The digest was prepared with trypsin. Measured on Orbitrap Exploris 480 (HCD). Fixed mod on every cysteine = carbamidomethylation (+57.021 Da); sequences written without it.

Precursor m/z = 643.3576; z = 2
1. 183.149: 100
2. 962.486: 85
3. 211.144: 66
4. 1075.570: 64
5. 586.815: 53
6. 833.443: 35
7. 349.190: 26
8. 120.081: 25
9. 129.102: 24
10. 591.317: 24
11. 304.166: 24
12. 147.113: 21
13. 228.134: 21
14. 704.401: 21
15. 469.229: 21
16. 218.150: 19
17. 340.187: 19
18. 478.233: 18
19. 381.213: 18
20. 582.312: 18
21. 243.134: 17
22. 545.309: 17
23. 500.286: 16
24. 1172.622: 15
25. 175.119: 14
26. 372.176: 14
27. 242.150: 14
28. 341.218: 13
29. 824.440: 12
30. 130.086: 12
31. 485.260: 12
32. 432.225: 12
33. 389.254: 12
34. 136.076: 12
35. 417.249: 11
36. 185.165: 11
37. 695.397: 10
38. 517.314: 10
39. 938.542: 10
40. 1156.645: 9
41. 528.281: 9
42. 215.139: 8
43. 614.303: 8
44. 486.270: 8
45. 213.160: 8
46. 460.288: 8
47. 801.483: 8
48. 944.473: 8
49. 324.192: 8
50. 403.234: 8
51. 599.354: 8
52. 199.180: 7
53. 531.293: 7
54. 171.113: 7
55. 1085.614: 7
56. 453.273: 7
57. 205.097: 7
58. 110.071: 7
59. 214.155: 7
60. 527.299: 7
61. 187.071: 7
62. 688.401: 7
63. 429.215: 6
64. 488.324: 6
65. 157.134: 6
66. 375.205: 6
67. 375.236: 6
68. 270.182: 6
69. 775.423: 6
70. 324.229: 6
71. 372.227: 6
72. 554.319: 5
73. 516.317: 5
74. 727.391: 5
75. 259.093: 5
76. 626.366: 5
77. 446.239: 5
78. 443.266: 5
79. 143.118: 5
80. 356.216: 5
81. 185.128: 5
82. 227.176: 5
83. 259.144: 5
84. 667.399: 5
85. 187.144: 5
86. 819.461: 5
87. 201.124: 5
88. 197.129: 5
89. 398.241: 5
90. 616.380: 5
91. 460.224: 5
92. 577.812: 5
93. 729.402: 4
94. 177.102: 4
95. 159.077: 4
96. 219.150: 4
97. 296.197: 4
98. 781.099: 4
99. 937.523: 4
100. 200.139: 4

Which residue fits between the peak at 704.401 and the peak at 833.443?
The spacing of 129.042 matches glutamate (E), whose residue mass is 129.043.

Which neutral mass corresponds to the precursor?
The calculation (m/z − 1.00728) × 2 returns 1284.701 Da.

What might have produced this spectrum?
LPLEEILEMAK - high

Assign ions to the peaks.
147.113: y1
218.150: y2
349.190: y3
478.233: y4
591.317: y5
704.401: y6
833.443: y7
962.486: y8
1075.570: y9
1172.622: y10
586.815: y10++
211.144: b2
324.229: b3
453.273: b4
582.312: b5
695.397: b6
937.523: b8
129.102: y1-H2O
130.086: y1-NH3
200.139: y2-H2O
201.124: y2-NH3
460.224: y4-H2O
944.473: y8-H2O
577.812: y10-H2O++
183.149: a2
554.319: a5
667.399: a6
199.180: internal-IL-CO
215.139: internal-LE-CO
227.176: internal-IL
243.134: internal-LE
259.093: internal-EE
340.187: internal-PLE
356.216: internal-EIL
372.176: internal-LEE
469.229: internal-PLEE
485.260: internal-LEEI

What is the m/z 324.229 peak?
At m/z 324.229 the ion is b3, which denotes the first 3 residues (LPL), charge 1+.

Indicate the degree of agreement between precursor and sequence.
Expected m/z 643.3572; deviation +0.6 ppm.